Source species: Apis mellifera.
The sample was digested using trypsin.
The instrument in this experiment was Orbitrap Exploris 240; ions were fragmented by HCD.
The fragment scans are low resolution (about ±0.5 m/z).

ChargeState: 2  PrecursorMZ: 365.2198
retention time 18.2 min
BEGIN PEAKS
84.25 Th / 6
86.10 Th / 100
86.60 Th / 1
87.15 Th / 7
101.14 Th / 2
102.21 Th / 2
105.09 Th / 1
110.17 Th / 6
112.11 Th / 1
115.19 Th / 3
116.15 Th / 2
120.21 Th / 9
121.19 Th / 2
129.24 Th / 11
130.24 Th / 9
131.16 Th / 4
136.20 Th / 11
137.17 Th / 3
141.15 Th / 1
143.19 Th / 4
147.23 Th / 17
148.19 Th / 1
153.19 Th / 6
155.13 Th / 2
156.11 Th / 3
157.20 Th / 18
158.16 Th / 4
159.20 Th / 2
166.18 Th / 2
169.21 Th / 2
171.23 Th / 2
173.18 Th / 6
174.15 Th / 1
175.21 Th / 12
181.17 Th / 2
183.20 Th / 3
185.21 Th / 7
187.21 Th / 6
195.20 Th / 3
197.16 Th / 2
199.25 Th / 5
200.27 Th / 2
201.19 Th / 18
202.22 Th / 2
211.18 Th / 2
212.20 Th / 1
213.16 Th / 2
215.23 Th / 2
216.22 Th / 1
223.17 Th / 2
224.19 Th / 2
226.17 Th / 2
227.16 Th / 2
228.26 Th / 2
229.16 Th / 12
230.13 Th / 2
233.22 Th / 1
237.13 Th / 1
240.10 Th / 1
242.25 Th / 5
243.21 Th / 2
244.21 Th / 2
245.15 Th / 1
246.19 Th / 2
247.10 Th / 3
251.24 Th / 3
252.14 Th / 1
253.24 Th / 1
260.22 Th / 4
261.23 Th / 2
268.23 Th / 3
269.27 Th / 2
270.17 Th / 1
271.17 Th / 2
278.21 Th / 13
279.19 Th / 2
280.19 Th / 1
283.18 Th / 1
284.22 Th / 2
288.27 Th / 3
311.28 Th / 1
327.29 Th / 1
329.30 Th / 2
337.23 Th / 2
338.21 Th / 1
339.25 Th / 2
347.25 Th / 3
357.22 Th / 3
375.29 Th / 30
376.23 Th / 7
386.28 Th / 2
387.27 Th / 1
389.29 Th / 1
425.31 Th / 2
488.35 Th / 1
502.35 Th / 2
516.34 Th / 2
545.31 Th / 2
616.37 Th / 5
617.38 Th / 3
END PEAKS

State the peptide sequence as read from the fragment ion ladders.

Converting the precursor at m/z 365.2198 (2+) to neutral mass gives 728.425 Da.

The y series is read from the C-terminus and starts from water plus a proton (19.018):
y1 147.23: +128.21 = K/Q
y2 278.21: +130.98 = M
y3 375.29: +97.08 = P
y? 616.37: +241.08 = possibly K/Q + L/I (order not shown)
What remains between the final y ion and the whole peptide (MH+)? 113.06 = L/I

In the b series, reading runs from the N-terminus and begins at a proton (1.007):
b2 185.21: +184.20 = possibly A + L/I, or P + S (order not shown)
b3 242.25: +57.04 = G

Joining the ladders at b 185.21 and y 616.37: 71.14 = A
Joining the ladders at b 242.25 and y 375.29: 112.90 = L/I

The spectrum matches LAGLPMK, whose calculated mass is 728.425 Da. These steps cannot tell L from I or K from Q.

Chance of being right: 0.99
Ion assignments: y1 147.23; y2 278.21; y3 375.29; y6 616.37; b2 185.21; b3 242.25; y1-H2O 129.24; y2-H2O 260.22; y3-H2O 357.22; a2 157.20; y3 M+1 376.23